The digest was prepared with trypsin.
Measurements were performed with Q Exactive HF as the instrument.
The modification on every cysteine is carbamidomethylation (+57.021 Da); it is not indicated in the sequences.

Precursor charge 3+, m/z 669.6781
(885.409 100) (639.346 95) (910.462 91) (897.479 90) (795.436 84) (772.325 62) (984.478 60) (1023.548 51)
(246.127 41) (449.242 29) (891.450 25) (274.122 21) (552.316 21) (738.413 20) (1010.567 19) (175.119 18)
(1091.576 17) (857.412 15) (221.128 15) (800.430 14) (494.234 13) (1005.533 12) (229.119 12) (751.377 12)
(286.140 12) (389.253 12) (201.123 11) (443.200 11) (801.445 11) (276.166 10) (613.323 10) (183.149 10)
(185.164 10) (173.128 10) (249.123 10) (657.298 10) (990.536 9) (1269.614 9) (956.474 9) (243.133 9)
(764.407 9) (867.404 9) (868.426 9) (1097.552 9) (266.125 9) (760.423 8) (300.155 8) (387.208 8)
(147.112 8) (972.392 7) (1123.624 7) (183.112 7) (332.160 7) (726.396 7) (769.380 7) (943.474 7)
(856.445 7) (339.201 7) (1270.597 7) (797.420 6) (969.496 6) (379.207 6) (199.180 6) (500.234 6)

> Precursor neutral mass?
M = (m/z − 1.00728) × 3 = 2006.012 Da.

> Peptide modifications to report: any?
Negative.

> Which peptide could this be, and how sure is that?
AGHLDYDLVLDGVSYLTR
Confidence in the match: 99%
Other possibilities: none close

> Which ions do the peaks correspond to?
b8 = 885.409; y5 = 639.346; y8 = 910.462; y7 = 795.436; b7 = 772.325; b9 = 984.478; y9 = 1023.548; y4 = 552.316; y6 = 738.413; y1 = 175.119; a8 = 857.412; b5 = 494.234; y9-H2O = 1005.533; int(LD) = 229.119; int(LDG) = 286.140; y3 = 389.253; int(LD-CO) = 201.123; y2 = 276.166; b6 = 657.298; b12 = 1269.614; b8-H2O = 867.404; b10 = 1097.552; b3 = 266.125; b4 = 379.207
Probable co-eluting peptide: CLIEALDAILPPSRPTDK [z=3] - y1 = 147.112; b2 = 274.122; b3 = 387.208; y7 = 800.430; y8 = 897.479; y9 = 1010.567